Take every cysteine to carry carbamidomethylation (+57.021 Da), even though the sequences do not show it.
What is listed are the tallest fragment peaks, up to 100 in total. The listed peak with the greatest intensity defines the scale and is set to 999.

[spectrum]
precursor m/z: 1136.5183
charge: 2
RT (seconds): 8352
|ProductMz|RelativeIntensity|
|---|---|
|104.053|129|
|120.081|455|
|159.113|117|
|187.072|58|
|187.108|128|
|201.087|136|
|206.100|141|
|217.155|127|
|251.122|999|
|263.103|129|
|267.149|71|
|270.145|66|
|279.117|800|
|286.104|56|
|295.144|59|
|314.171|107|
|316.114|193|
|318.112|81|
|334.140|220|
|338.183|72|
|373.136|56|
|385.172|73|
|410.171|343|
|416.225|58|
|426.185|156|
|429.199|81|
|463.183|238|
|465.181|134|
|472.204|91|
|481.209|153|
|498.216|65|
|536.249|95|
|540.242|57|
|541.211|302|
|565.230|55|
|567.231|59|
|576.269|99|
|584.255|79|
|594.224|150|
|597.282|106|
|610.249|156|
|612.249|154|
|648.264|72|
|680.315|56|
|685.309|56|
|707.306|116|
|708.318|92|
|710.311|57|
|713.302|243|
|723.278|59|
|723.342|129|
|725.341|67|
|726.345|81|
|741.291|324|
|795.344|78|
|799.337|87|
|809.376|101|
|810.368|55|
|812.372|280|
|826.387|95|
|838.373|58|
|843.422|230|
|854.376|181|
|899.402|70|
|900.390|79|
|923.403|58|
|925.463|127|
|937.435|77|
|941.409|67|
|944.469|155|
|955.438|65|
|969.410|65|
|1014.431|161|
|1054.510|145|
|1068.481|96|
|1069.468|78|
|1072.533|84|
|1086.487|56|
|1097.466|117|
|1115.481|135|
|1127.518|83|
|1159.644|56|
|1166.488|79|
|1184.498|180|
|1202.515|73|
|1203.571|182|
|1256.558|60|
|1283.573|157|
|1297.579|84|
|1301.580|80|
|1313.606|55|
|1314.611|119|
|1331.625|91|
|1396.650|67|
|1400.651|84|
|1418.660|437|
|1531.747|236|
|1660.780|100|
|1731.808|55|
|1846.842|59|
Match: MFFDAELSQMQTHVSDTSVV
P(correct): 99%
Close rivals: -
Mods: none | Explained intensity: 64% | Bond coverage: 12 of 19 | Protein's organism: Homo sapiens | Residues the ladder does not order: M1-F2, H13-S18
Peak identities:
217.155  y2
843.422  y8
944.469  y9
1072.533  y10
1203.571  y11
1331.625  y12
1418.660  y13
1531.747  y14
1660.780  y15
1731.808  y16
1846.842  y17
279.117  b2
426.185  b3
541.211  b4
612.249  b5
741.291  b6
854.376  b7
941.409  b8
1069.468  b9
1054.510  y10-H2O
1313.606  y12-H2O
1314.611  y12-NH3
1400.651  y13-H2O
723.278  b6-H2O
923.403  b8-H2O
251.122  a2
584.255  a5
713.302  a6
826.387  a7
1127.518  precursor-H2O++
159.113  int(VS-CO)
187.072  int(DA)
187.108  int(VS)
201.087  int(AE)
263.103  int(FD)
267.149  int(FF-CO)
295.144  int(FF)
314.171  int(AEL)
316.114  int(DAE)
334.140  int(FDA)
338.183  int(THV)
410.171  int(FFD)
429.199  int(DAEL)
463.183  int(FDAE)
481.209  int(FFDA)
498.216  int(MQTH)
104.053  imm. M
120.081  imm. F

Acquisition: The sample originates from Homo sapiens. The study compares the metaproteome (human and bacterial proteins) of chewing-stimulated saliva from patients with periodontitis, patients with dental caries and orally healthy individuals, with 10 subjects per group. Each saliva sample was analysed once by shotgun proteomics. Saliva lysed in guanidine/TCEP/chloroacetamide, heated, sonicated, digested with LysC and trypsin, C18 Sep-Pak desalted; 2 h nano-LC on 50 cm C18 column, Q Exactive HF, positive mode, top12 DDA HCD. Conditions of this sample: material: stimulated saliva; extract: LysC and trypsin digest; method: nano-LC C18 reversed phase, Q Exactive HF, top12 DDA HCD. The peptide ions were fragmented by HCD.